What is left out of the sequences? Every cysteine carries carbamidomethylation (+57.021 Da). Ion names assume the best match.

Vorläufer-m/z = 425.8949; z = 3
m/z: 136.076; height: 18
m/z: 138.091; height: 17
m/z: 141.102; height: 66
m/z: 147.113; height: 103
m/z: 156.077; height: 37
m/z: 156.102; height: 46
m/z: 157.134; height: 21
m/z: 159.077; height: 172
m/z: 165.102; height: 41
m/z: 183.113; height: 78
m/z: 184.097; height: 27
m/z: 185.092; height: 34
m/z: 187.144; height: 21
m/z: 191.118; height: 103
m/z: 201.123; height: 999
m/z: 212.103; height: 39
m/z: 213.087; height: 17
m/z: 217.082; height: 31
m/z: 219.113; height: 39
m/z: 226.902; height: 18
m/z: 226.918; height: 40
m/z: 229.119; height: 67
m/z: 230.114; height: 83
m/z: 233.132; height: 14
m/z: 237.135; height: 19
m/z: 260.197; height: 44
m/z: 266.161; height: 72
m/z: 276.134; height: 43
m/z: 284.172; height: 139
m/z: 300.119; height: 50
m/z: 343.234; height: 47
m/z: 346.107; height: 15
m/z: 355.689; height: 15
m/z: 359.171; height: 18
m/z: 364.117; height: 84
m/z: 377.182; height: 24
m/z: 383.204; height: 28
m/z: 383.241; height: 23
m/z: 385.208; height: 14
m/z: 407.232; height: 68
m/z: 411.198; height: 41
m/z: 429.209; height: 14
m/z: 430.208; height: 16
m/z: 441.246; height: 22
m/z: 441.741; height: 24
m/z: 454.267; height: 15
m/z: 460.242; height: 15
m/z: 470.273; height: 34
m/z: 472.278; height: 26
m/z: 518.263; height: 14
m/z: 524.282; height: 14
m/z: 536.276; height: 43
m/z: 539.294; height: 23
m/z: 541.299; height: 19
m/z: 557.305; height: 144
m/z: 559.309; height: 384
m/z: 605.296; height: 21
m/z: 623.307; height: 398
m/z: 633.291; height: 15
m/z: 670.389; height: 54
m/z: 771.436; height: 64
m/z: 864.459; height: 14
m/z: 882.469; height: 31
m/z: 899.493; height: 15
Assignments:
147.113  y1
284.172  y2
383.241  y3
470.273  y4
557.305  y5
670.389  y6
771.436  y7
899.493  y8
559.309  y10^2+
159.077  b2
230.114  b3
377.182  b4
266.161  y2-H2O
539.294  y5-H2O
882.469  y8-NH3
441.246  y8-H2O^2+
441.741  y8-NH3^2+
212.103  b3-H2O
359.171  b4-H2O
411.198  internal SSVH
Best hit: SAAFQTISSVHK
Confidence in the match: very high
Other possibilities: n/a
Modified residues: none | Monoisotopic mass: 1274.6619 Da | Error: +0.8 ppm | Bond coverage: 10 of 11 | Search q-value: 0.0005 | Observed mass: 1274.663 Da | Order not fixed by the main ion series: S1-A2

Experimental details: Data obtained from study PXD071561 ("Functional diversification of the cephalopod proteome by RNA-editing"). Source species: Doryteuthis pealeii. Digestion enzyme: trypsin. Fragmentation by HCD; spectra measured on Orbitrap Exploris 480.